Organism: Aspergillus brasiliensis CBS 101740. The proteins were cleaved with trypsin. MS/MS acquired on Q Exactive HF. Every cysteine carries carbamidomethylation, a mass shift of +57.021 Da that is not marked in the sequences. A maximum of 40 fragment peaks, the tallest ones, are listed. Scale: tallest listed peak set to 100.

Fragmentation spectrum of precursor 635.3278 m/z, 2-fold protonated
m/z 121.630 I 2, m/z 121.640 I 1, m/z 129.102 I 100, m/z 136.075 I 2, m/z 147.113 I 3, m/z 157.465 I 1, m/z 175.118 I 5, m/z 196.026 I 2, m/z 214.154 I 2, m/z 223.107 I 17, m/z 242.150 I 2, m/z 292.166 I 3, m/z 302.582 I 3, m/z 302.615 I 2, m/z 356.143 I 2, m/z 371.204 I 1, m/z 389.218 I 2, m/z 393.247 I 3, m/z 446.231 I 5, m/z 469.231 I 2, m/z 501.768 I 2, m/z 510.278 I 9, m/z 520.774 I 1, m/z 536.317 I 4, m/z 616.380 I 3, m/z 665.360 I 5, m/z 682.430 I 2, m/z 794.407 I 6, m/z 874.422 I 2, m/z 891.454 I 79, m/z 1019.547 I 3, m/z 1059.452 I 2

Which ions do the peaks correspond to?
  175.118 y1+ +R
  536.317 y4+ +LFT
  665.360 y5+ +E
  794.407 y6+ +E
  891.454 y7+ +P
  446.231 y7++
  1019.547 y8+ +K
  510.278 y8++
  874.422 y7-NH3+
  501.768 y8-NH3++
  223.107 a2+
  292.166 YK internal
  356.143 PEE internal
  389.218 YKP internal
  469.231 PEEL internal
  136.075 Imm-Y

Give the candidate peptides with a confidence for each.
SYKPEELFTR, 99%

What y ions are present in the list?
y1, y4, y5, y6, y7 and y8.